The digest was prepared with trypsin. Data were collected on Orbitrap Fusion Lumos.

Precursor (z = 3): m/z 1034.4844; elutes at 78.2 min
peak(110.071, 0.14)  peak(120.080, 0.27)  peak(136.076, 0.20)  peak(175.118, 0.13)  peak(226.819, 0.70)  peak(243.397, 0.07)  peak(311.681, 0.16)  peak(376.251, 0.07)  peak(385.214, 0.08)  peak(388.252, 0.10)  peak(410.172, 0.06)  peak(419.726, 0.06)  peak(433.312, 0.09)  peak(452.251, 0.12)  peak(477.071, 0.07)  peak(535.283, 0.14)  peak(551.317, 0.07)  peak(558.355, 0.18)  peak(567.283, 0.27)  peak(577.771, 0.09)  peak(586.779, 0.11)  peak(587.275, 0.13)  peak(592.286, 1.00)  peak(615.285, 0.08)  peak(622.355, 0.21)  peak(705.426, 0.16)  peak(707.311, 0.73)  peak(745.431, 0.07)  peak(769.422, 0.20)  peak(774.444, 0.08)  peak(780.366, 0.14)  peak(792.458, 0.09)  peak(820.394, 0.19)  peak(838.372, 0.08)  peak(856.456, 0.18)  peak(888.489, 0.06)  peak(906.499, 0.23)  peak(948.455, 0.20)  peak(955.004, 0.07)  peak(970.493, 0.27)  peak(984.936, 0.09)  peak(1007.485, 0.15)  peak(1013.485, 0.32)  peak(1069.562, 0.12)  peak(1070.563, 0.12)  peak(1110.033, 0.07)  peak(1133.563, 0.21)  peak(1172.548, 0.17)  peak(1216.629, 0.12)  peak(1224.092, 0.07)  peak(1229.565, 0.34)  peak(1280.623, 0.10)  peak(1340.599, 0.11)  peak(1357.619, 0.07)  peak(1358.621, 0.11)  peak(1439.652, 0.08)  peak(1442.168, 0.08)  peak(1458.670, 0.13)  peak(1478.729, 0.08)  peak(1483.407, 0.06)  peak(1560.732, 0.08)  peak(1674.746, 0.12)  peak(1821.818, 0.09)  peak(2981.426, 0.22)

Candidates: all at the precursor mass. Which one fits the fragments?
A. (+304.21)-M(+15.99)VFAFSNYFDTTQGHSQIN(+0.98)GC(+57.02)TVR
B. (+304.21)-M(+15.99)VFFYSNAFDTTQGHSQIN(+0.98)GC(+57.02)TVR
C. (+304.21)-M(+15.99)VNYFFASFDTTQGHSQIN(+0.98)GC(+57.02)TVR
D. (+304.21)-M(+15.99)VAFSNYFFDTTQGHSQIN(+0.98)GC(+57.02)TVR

The answer is (+304.21)-M(+15.99)VAFSNYFFDTTQGHSQIN(+0.98)GC(+57.02)TVR, option D. Matched b and y ion counts: 18 for A, 17 for B, 17 for C and 23 for D.

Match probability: 99%
Explained peaks: 175.118: y1; 592.286: y5; 707.311: y6; 820.394: y7; 948.455: y8; 1172.548: y10; 586.779: y10^2; 1229.565: y11; 615.285: y11^2; 1357.619: y12; 1458.670: y13; 780.366: y14^2; 1674.746: y15; 1821.818: y16; 984.936: y17^2; 452.251: b1; 551.317: b2; 622.355: b3; 769.422: b4; 856.456: b5; 970.493: b6; 1133.563: b7; 1280.623: b8; 577.771: y10-18^2; 1340.599: y12-17; 558.355: b3-64; 705.426: b4-64; 792.458: b5-64; 906.499: b6-64; 1069.562: b7-64; 1216.629: b8-64; 1478.729: b10-64; 410.172: internal FFD; 110.071: imm(H); 120.080: imm(F); 136.076: imm(Y); 587.275: y10^2 iso1; 1070.563: b7-64 iso1; 1358.621: y12 iso1